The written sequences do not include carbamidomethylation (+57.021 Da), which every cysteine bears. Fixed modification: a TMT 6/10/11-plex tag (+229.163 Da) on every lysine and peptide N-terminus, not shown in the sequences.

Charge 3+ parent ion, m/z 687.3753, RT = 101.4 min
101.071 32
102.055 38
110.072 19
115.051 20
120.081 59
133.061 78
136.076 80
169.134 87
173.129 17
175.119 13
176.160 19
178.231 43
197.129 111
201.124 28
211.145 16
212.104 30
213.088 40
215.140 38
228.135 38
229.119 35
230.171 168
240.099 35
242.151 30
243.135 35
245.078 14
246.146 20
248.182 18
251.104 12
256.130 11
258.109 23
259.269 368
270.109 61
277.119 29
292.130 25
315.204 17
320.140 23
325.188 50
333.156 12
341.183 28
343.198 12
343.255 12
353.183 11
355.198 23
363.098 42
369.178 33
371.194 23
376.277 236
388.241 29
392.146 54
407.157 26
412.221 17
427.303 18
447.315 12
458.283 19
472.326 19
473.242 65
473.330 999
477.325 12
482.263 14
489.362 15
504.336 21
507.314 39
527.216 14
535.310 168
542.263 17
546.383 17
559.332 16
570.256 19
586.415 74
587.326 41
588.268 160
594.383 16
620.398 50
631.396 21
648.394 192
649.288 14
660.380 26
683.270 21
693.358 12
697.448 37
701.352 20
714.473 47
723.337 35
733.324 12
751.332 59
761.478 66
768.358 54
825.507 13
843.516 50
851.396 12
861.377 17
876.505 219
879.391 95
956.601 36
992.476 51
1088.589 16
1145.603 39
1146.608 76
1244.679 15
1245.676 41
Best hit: GTFIIDPDGVIQTVEIN
Probability correct: 0.99
Modified residues: only the fixed ones
Molecular formula: C90[13C]4H151N20[15N]O30
Mass error: +0.0 ppm
Matched intensity: 24%
Source protein: Alkyl hydroperoxide reductase C (ahpC, P80239)
Taxon: Bacillus subtilis
Cleavage: one end was not made by the enzyme
Order taken from the database: G1-T2, P7-D8, I11-E15
Fragment matches: immonium Q at 101.071, immonium E at 102.055, y1-H2O at 115.051, immonium F at 120.081, y1 at 133.061, y2-H2O at 228.135, y2-NH3 at 229.119, cleaved tag at 230.171, y2 at 246.146, b2 at 388.241, a3 at 507.314, b3 at 535.310, a4 at 620.398, b4 at 648.394, b5 at 761.478, b6 at 876.505, b8 at 1088.589, b9 at 1145.603, b10 at 1244.679

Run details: Derived from Bacillus subtilis PY79. Spores lysed in 8 M urea, reduced with TCEP, alkylated with chloroacetamide, digested with LysC and trypsin, C18 desalted, TMT10plex labelled, high-pH reversed-phase fractionated into 8 fractions; nano-UPLC C18 with Orbitrap Fusion Lumos HCD data-dependent acquisition. The sample: strain: PY79; material: mature spores; extract: high pH reversed-phase peptide fraction; fraction: 3. Proteolysis: trypsin.